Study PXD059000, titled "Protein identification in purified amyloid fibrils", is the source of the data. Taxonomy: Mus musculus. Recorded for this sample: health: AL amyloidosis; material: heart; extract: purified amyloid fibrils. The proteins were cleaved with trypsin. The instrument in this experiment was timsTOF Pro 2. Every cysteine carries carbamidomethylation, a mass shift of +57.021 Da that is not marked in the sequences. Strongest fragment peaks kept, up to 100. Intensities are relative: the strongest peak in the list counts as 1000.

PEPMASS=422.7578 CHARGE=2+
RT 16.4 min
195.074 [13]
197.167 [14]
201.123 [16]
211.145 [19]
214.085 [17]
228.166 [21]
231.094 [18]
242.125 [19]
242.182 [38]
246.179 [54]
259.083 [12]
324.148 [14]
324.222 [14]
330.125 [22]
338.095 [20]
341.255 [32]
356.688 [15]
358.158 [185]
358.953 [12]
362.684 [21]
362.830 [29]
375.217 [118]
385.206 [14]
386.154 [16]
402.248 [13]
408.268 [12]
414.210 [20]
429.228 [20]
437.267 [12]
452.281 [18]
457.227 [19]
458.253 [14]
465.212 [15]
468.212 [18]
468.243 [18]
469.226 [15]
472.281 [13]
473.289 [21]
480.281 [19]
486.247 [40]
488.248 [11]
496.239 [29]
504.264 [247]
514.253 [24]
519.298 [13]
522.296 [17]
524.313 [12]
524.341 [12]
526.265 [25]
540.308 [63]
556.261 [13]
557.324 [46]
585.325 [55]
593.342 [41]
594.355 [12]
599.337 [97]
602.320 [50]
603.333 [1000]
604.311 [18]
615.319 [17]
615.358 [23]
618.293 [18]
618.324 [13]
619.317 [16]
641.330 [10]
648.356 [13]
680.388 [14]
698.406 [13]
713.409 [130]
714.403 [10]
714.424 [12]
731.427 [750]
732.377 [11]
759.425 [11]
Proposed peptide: LKVEEVK [very strong, 98%]
Formula: C38H69N9O12
Calculated monoisotopic mass: 843.5066 Da
Precursor mass error: -6.5 ppm
Intensity explained: 72%
Labelled peaks: y2 at 246.18 | y3 at 375.22 | y4 at 504.26 | y5 at 603.33 | y6 at 731.43 | b2 at 242.18 | b3 at 341.26 | b5 at 599.34 | b6 at 698.41 | y5-H2O at 585.33 | y6-H2O at 713.41 | y6-NH3 at 714.40 | b4-H2O at 452.28 | b6-H2O at 680.39 | internal VEE at 358.16 | internal VEEV at 457.23